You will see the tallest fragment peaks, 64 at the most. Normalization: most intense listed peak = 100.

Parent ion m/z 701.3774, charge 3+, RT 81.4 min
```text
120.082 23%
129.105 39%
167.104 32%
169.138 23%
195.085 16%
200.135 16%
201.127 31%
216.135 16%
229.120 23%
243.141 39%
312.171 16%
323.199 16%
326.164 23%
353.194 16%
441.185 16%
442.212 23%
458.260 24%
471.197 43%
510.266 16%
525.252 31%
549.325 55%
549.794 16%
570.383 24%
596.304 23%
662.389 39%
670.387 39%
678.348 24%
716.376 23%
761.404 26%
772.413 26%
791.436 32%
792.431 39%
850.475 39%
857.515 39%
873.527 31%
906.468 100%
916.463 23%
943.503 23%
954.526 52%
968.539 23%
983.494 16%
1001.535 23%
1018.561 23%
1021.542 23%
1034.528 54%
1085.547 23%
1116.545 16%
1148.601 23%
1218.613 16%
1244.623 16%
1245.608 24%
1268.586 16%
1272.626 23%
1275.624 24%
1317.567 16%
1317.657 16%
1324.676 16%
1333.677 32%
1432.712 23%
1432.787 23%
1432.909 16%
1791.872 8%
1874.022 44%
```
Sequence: VELEAKVDALQDEINFLR
Confidence: strong
PTMs: none | Monoisotopic mass: 2101.1055 Da | Precursor mass error: +2.3 ppm | Bond coverage: 8 of 17 | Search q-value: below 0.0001 | Precursor neutral mass: 2101.110 Da
Peak identities:
```text
120.082 23% "F immonium"
129.105 39% "n/a"
167.104 32% "n/a"
169.138 23% "n/a"
195.085 16% "n/a"
200.135 16% "n/a"
201.127 31% "a2"
216.135 16% "n/a"
229.120 23% "b2"
243.141 39% "n/a"
312.171 16% "n/a"
323.199 16% "n/a"
326.164 23% "n/a"
353.194 16% "n/a"
441.185 16% "n/a"
442.212 23% "n/a"
458.260 24% "n/a"
471.197 43% "n/a"
510.266 16% "n/a"
525.252 31% "n/a"
549.325 55% "y4"
549.794 16% "n/a"
570.383 24% "n/a"
596.304 23% "n/a"
662.389 39% "y5"
670.387 39% "b6"
678.348 24% "n/a"
716.376 23% "n/a"
761.404 26% "n/a"
772.413 26% "y13-NH3²⁺"
791.436 32% "y6"
792.431 39% "n/a"
850.475 39% "n/a"
857.515 39% "n/a"
873.527 31% "n/a"
906.468 100% "y7"
916.463 23% "n/a"
943.503 23% "n/a"
954.526 52% "n/a"
968.539 23% "n/a"
983.494 16% "n/a"
1001.535 23% "n/a"
1018.561 23% "n/a"
1021.542 23% "n/a"
1034.528 54% "y8"
1085.547 23% "n/a"
1116.545 16% "n/a"
1148.601 23% "n/a"
1218.613 16% "n/a"
1244.623 16% "n/a"
1245.608 24% "n/a"
1268.586 16% "n/a"
1272.626 23% "n/a"
1275.624 24% "n/a"
1317.567 16% "n/a"
1317.657 16% "n/a"
1324.676 16% "n/a"
1333.677 32% "y11"
1432.712 23% "n/a"
1432.787 23% "n/a"
1432.909 16% "n/a"
1791.872 8% "n/a"
1874.022 44% "y16"
```

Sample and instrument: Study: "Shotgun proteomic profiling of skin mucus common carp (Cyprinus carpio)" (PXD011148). The sample was obtained from Cyprinus carpio. Sample details: material: skin mucus; treatment: Ichthyophthirius multifiliis exposure by cohabitation; time: 1 day post-exposure; group: exposed 1 day. Protease: trypsin. Acquisition instrument: TripleTOF 5600.